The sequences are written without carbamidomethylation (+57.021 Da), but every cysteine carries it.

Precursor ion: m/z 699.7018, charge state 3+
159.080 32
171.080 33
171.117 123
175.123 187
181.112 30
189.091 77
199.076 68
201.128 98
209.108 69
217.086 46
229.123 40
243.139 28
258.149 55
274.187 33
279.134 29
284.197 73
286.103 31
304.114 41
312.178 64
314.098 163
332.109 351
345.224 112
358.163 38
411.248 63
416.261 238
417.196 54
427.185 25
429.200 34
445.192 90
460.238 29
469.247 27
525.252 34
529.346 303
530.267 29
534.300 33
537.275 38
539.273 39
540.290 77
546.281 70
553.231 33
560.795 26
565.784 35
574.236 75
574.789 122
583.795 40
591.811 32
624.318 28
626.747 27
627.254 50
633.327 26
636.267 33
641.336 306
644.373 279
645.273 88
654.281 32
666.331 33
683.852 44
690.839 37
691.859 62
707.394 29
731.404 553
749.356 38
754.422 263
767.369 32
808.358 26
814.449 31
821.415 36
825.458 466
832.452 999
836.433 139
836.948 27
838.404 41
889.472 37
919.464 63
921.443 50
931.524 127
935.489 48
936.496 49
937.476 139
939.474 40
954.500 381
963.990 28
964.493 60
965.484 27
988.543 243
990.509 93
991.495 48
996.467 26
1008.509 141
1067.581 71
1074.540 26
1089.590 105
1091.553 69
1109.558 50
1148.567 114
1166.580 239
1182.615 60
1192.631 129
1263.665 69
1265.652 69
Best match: AVLATHNETATGVTSDIAAVR
ID confidence: 0.99
Modifications: none
Calculated monoisotopic mass: 2096.0862 Da
Precursor mass error: -1.3 ppm
Cleavages seen: 15 of 20
Precursor neutral mass: 2096.084 Da
Annotated peaks: 274.187 is y2, 345.224 is y3, 416.261 is y4, 529.346 is y5, 644.373 is y6, 731.404 is y7, 832.452 is y8, 931.524 is y9, 988.543 is y10, 1089.590 is y11, 821.415 is y16++, 963.990 is y19++, 284.197 is b3, 836.433 is b8, 937.476 is b9, 1008.509 is b10, 1109.558 is b11, 1166.580 is b12, 583.795 is b12++, 1265.652 is b13, 633.327 is b13++, 683.852 is b14++, 814.449 is y8-H2O, 919.464 is b9-H2O, 460.238 is b9-H2O++, 990.509 is b10-H2O, 1091.553 is b11-H2O, 546.281 is b11-H2O++, 1148.567 is b12-H2O, 574.789 is b12-H2O++, 624.318 is b13-H2O++, 286.103 is internal TSD-H2O, 304.114 is internal TSD, 417.196 is internal TSDI, 964.493 is y19++ M+1

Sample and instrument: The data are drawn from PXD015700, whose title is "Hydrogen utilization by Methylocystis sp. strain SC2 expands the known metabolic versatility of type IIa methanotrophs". Sample species: Methylocystis hydrogenophila. Experimental condition: strain: SC2; material: cells. Digestion: trypsin. What were the spectra measured on? Q Exactive.